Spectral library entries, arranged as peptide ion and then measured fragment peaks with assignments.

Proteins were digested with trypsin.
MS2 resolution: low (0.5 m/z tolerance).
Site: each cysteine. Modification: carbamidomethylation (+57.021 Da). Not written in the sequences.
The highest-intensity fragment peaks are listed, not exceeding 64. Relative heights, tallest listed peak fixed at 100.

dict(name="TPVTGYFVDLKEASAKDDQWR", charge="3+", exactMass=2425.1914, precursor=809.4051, Mz=[272.2, 280.2, 288.1, 294.2, 298.3, 362.3, 371.2, 381.4, 399.4, 434.2, 438.3, 489.3, 518.3, 546.4, 550.4, 585.6, 601.4, 602.4, 604.3, 605.4, 630.7, 663.4, 675.6, 679.5, 683.4, 711.2, 719.4, 724.6, 730.6, 734.5, 781.6, 788.6, 789.6, 790.5, 791.6, 792.4, 793.6, 800.3, 847.7, 871.7, 904.6, 905.2, 918.6, 919.7, 923.4, 944.8, 980.8, 986.7, 987.5, 1009.5, 1014.5, 1015.2, 1016.0, 1065.3, 1066.0, 1073.8, 1076.3, 1077.3, 1105.8, 1114.8, 1115.8, 1151.5, 1206.9, 1236.8], intensity=[10, 23, 6, 10, 28, 7, 7, 8, 9, 7, 11, 31, 11, 15, 10, 8, 9, 8, 11, 13, 7, 7, 12, 11, 7, 8, 21, 11, 21, 8, 15, 8, 9, 19, 26, 14, 13, 12, 16, 19, 23, 6, 14, 9, 7, 56, 21, 16, 9, 8, 58, 44, 14, 100, 13, 22, 19, 8, 11, 31, 8, 7, 8, 25], ion=["", "b3-H2O", "", "", "b3", "", "a4", "b4-H2O", "b4", "", "b5-H2O", "y3", "", "", "", "", "b6-H2O", "", "y4", "", "", "", "", "", "", "", "y5", "", "", "", "y13++ or b15-H2O++", "", "", "b15++", "", "", "", "", "y6 or b8-H2O", "", "y15++", "", "y7", "y7 iso1", "", "", "", "", "", "", "y17++", "", "", "y18++", "", "", "", "", "", "y19++", "", "", "", ""])
Probability correct: 99%